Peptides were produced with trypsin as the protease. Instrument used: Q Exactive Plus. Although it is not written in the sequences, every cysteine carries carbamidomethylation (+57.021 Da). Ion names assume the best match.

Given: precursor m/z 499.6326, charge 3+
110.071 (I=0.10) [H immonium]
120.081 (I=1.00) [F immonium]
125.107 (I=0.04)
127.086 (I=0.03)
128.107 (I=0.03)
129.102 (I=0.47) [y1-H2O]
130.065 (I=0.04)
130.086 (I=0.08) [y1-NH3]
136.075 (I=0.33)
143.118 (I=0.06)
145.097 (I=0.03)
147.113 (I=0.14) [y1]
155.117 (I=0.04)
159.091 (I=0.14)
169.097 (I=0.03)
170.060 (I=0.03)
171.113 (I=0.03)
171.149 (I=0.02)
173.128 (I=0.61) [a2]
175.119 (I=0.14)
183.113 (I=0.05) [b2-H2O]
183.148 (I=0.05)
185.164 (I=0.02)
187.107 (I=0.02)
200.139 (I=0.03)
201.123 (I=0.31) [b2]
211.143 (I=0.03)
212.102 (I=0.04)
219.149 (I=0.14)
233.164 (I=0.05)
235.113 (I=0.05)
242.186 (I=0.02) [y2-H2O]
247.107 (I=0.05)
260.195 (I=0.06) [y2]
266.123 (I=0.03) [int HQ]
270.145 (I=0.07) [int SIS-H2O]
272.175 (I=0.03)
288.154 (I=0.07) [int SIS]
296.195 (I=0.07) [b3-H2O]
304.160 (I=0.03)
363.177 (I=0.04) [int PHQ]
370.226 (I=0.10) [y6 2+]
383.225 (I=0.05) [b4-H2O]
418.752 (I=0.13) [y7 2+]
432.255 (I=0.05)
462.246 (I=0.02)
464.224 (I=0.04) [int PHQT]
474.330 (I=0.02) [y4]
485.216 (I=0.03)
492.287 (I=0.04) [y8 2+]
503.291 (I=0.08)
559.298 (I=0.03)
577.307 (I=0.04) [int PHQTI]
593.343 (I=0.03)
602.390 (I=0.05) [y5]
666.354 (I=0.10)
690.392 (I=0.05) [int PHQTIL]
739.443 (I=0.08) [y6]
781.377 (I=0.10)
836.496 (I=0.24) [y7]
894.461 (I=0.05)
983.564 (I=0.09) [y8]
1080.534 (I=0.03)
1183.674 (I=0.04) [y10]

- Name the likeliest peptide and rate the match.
  LSISIFPHQTILK
Confidence in the match: near certain